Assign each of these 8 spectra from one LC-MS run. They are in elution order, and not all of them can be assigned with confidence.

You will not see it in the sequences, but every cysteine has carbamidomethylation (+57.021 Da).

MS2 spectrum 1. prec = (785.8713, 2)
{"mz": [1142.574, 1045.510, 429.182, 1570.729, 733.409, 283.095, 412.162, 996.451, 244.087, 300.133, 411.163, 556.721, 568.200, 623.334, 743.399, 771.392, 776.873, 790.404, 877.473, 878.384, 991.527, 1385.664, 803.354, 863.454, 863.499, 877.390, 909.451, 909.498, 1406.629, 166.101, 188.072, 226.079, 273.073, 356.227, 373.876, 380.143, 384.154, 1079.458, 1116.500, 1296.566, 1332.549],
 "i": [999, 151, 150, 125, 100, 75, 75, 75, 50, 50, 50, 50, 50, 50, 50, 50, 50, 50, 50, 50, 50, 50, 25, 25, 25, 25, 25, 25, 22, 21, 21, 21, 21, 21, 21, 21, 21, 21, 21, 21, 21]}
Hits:
  QGGGEPPASDSELAQK	0.90
Modified residues: none; Formula: C64H103N19O27; Theoretical neutral mass: 1569.7271 Da; Intensity explained: 58%; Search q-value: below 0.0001
Peaks accounted for:
mz,ion
226.079,b3-NH3
300.133,b4
411.163,b5-H2O
429.182,b5
776.873,precursor-H2O++
790.404,y7
878.384,b10-H2O
1045.510,y10
1142.574,y11
1296.566,b14
1385.664,y14
1406.629,b15-H2O

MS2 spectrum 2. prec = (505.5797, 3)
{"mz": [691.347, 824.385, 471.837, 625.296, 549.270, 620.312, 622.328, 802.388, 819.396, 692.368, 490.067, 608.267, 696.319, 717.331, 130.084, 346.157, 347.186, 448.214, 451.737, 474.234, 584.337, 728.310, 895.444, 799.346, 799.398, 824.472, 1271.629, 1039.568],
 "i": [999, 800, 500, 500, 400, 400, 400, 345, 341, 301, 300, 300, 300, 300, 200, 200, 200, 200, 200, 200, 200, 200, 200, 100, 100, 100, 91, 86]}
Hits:
  [Gln->pyro-Glu]-QKQEQAQAAAMAEK	0.90
Modified residues: cyclisation to pyroglutamate on the N-terminus; Formula: C62H103N19O23S; Theoretical neutral mass: 1513.7195 Da; Intensity explained: 59%; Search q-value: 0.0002
Peaks accounted for:
mz,ion
347.186,y3
448.214,b8++
549.270,y5
608.267,b5-NH3
620.312,y6
625.296,b5
691.347,y7
696.319,b6
802.388,y8-NH3
819.396,y8
824.385,b7
895.444,b8

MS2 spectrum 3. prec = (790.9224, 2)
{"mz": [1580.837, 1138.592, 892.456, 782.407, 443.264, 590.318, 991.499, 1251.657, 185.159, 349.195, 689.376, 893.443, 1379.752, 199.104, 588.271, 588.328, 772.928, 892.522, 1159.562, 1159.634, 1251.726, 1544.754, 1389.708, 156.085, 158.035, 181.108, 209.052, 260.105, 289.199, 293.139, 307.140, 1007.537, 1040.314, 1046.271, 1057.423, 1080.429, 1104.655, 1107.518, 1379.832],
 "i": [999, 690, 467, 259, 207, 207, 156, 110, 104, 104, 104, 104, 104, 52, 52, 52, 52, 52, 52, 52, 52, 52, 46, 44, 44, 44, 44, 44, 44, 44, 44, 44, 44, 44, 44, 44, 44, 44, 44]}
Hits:
  SNKLFVSSQLQSSR	0.90
Modified residues: none; Formula: C67H113N21O23; Theoretical neutral mass: 1579.8318 Da; Intensity explained: 47%; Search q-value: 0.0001
Peaks accounted for:
mz,ion
443.264,b4
590.318,b5
782.407,precursor-NH3++
892.456,y8
991.499,y9
1138.592,y10
1251.657,y11
1379.752,y12
1389.708,b13-NH3

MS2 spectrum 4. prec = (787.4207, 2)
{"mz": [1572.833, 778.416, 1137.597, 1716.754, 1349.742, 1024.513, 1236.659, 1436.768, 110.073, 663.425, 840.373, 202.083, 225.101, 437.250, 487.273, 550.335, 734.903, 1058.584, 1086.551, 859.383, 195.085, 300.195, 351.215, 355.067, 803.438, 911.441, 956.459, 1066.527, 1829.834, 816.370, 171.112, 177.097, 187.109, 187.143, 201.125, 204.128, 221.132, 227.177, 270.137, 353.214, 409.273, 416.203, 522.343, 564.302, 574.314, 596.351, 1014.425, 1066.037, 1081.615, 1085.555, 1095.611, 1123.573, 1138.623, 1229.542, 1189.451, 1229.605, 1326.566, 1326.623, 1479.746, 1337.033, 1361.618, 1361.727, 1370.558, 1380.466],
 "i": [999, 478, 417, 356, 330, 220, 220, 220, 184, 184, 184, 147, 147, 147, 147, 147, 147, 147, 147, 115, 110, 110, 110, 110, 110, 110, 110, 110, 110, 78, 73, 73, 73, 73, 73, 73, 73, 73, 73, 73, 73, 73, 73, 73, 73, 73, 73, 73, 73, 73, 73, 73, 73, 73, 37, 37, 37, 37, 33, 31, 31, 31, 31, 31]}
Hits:
  HSIVLIASENFTSR	0.99
Modified residues: none; Formula: C69H112N20O22; Theoretical neutral mass: 1572.8260 Da; Intensity explained: 36%; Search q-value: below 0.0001
Peaks accounted for:
mz,ion
110.073,H immonium
225.101,b2
437.250,b4
522.343,a5
550.335,b5
663.425,b6
778.416,precursor-H2O++
840.373,y7
1024.513,y9
1137.597,y10
1236.659,y11
1349.742,y12
1436.768,y13

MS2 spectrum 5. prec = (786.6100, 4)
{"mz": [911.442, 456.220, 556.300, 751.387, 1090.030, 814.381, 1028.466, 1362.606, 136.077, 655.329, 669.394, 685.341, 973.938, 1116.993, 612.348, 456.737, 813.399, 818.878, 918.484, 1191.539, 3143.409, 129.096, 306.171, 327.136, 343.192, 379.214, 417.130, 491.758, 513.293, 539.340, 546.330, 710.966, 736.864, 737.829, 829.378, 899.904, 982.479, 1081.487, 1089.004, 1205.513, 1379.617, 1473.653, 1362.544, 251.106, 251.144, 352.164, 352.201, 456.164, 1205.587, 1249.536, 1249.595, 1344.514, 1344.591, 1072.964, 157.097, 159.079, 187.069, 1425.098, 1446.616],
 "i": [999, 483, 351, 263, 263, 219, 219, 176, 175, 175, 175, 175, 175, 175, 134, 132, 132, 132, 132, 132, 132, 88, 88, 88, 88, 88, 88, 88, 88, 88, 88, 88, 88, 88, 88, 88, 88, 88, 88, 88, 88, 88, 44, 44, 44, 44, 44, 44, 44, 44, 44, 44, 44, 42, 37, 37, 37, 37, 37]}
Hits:
  RGWLVGEDDYGNKYYETDAPEEIHMR	0.90
Modified residues: none; Formula: C138H199N37O46S; Theoretical neutral mass: 3142.4091 Da; Intensity explained: 57%; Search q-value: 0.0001
Peaks accounted for:
mz,ion
136.077,Y immonium
157.097,int VG
327.136,int YY
456.220,y7++
513.293,b4
556.300,y4
669.394,b6
685.341,y5
736.864,b13-H2O++
814.381,y6
818.878,b14-NH3++
899.904,b15-H2O++
911.442,y7
982.479,y8
1028.466,b9
1072.964,b18-NH3++
1081.487,b18++
1116.993,b19++
1191.539,b10
1344.591,b12-H2O
1362.606,b12
1473.653,b13-NH3
3143.409,precursor

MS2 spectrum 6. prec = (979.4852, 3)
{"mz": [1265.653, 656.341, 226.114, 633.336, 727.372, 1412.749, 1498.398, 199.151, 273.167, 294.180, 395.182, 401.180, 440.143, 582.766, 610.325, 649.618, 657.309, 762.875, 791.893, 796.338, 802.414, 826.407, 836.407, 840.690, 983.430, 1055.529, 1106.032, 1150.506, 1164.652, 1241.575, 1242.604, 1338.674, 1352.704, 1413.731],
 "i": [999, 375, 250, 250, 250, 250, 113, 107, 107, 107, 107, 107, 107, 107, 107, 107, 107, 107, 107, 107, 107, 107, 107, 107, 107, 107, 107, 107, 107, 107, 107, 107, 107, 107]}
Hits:
  ASEATQHEQISVAATFPIEQAAPESAPR	0.60
Peaks accounted for:
mz,ion
582.766,b11-H2O++
610.325,int PIEQAA
633.336,y12++
656.341,y6
727.372,y7
762.875,b15++
836.407,b16++
1055.529,y10
1265.653,y12
1412.749,y13

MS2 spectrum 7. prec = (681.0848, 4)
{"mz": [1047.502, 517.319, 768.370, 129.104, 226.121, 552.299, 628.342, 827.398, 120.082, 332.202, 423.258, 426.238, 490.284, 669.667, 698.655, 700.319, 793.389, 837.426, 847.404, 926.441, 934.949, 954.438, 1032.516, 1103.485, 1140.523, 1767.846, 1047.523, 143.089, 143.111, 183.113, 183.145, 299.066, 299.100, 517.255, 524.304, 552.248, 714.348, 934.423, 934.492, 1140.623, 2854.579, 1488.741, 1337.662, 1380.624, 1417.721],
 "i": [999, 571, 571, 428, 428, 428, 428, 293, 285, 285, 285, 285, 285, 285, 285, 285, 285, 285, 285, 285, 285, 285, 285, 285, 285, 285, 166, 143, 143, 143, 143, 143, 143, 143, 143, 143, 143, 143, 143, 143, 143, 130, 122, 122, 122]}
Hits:
  IFAAPQPETLNRDWQEASDEYLK	0.60
Peaks accounted for:
mz,ion
120.082,F immonium
332.202,b3
423.258,y3
552.299,y4
628.342,b6
698.655,y17+++
837.426,b8-NH3
934.423,y15++
954.438,y8
1047.502,y17++
1767.846,b15

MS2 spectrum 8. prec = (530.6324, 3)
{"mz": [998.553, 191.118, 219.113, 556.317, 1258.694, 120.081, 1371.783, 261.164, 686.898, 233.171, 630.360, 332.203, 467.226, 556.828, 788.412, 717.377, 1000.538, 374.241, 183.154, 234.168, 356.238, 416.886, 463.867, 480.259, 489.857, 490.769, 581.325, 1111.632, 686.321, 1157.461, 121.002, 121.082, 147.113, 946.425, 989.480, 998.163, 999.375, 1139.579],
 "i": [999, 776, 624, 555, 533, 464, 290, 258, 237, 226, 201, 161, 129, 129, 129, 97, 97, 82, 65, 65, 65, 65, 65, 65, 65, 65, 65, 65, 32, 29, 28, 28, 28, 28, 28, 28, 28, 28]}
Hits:
  AFLFLPLAHIYER	0.99
Modified residues: none; Formula: C79H116N18O17; Theoretical neutral mass: 1588.8766 Da; Intensity explained: 71%; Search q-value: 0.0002
Peaks accounted for:
mz,ion
120.081,F immonium
191.118,a2
219.113,b2
332.203,b3
467.226,y3
490.769,y8-H2O++
556.317,y9++
717.377,y5
788.412,y6
998.553,y8
1111.632,y9
1258.694,y10
1371.783,y11

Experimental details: Schwanniomyces etchellsii was grown in freshwater-based (YPD) or seawater-based (SW-YPD) medium and sampled at different growth stages. Proteomes were compared to find molecular features behind its halotolerance. The sample: organism: Schwanniomyces etchellsii; strain: CECT 11406; material: yeast cells. Digested with trypsin. Instrument: TripleTOF 6600+.